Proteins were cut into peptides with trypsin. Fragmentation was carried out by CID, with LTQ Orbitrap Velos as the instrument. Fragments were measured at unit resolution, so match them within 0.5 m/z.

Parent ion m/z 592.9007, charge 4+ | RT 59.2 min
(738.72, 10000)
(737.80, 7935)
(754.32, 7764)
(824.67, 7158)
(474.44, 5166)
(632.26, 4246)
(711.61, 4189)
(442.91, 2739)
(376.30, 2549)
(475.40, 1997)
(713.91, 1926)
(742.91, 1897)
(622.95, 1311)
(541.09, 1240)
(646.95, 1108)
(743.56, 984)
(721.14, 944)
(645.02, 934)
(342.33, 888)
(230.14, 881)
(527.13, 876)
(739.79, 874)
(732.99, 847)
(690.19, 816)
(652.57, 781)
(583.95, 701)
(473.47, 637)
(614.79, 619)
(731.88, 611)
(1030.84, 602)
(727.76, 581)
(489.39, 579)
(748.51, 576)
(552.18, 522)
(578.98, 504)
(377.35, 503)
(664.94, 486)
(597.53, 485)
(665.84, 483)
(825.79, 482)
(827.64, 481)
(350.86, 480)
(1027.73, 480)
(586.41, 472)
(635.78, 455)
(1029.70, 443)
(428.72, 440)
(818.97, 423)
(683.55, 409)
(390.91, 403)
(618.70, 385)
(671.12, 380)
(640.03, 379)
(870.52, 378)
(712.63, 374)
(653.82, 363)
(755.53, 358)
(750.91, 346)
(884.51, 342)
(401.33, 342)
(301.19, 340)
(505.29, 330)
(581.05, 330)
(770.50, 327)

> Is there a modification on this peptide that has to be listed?
Modified: yes (a TMT 6/10/11-plex tag on the N-terminus, a TMT 6/10/11-plex tag on K4, a TMT 6/10/11-plex tag on K10 and a TMT 6/10/11-plex tag on K13).

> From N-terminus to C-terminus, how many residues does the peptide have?
It contains 13 residues.

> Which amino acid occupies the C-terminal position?
Lysine, written K.

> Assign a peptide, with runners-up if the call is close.
[TMT6plex]-AIIK[TMT6plex]PVIIDK[TMT6plex]DVK[TMT6plex] [very high, 99%]

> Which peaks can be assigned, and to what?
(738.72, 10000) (?)
(737.80, 7935) (?)
(754.32, 7764) (?)
(824.67, 7158) (?)
(474.44, 5166) (y4++)
(632.26, 4246) (b11+++)
(711.61, 4189) (b9++)
(442.91, 2739) (b4++)
(376.30, 2549) (y1)
(475.40, 1997) (?)
(713.91, 1926) (?)
(742.91, 1897) (y9++)
(622.95, 1311) (?)
(541.09, 1240) (b6++)
(646.95, 1108) (?)
(743.56, 984) (?)
(721.14, 944) (?)
(645.02, 934) (y7++ or b8-H2O++)
(342.33, 888) (?)
(230.14, 881) (?)
(527.13, 876) (?)
(739.79, 874) (?)
(732.99, 847) (?)
(690.19, 816) (y12+++)
(652.57, 781) (?)
(583.95, 701) (?)
(473.47, 637) (?)
(614.79, 619) (?)
(731.88, 611) (?)
(1030.84, 602) (?)
(727.76, 581) (?)
(489.39, 579) (?)
(748.51, 576) (?)
(552.18, 522) (?)
(578.98, 504) (?)
(377.35, 503) (y1 isotope)
(664.94, 486) (?)
(597.53, 485) (b7++)
(665.84, 483) (?)
(825.79, 482) (?)
(827.64, 481) (?)
(350.86, 480) (?)
(1027.73, 480) (?)
(586.41, 472) (?)
(635.78, 455) (?)
(1029.70, 443) (?)
(428.72, 440) (?)
(818.97, 423) (?)
(683.55, 409) (?)
(390.91, 403) (?)
(618.70, 385) (?)
(671.12, 380) (?)
(640.03, 379) (?)
(870.52, 378) (?)
(712.63, 374) (?)
(653.82, 363) (?)
(755.53, 358) (?)
(750.91, 346) (?)
(884.51, 342) (b4)
(401.33, 342) (?)
(301.19, 340) (b1)
(505.29, 330) (?)
(581.05, 330) (?)
(770.50, 327) (?)

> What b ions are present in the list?
b1, b4, b6, b7, b9 and b11.

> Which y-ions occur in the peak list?
y1, y4, y9 and y12.

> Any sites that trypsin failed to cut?
1; cleavage was missed after K10.